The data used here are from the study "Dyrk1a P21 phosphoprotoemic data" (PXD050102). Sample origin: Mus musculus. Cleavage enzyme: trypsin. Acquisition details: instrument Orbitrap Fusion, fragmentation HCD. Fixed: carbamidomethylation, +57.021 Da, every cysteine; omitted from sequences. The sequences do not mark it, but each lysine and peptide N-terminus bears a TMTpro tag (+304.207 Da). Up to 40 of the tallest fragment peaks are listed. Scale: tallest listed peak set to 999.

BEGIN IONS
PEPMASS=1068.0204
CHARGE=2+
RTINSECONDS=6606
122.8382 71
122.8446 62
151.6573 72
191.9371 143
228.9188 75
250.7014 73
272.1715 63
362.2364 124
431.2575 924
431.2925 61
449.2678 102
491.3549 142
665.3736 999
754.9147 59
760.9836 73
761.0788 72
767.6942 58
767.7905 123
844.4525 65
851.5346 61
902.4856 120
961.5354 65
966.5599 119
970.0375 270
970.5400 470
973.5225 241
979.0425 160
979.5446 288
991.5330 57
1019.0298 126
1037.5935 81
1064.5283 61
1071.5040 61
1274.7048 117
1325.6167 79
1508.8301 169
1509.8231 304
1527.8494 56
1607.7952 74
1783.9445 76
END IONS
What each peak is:
mz,ion
272.1715,y2
362.2364,b1
431.2575,b2-H3PO4
665.3736,y6
754.9147,y15-H3PO4++
851.5346,b6-H3PO4
902.4856,y9-H3PO4
966.5599,b7-H3PO4
973.5225,y10-H3PO4
1019.0298,precursor-H3PO4++
1037.5935,b8-H3PO4
1064.5283,b7
1071.5040,y10
1508.8301,y15-H3PO4
1509.8231,y15-H3PO4 M+1
Proposed peptide: GS(+79.97)PPLLDAPAS(+79.97)PPQAPR
Assignment confidence: 90%
Elemental formula: C82[13C]7H146N22[15N]2O32P2 | Backbone bonds with an ion: 4 of 16 | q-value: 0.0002 | Observed mass: 2134.026 Da | Residues whose order the peaks leave open: S2-D7, A8-S11, P12-A15, P16-R17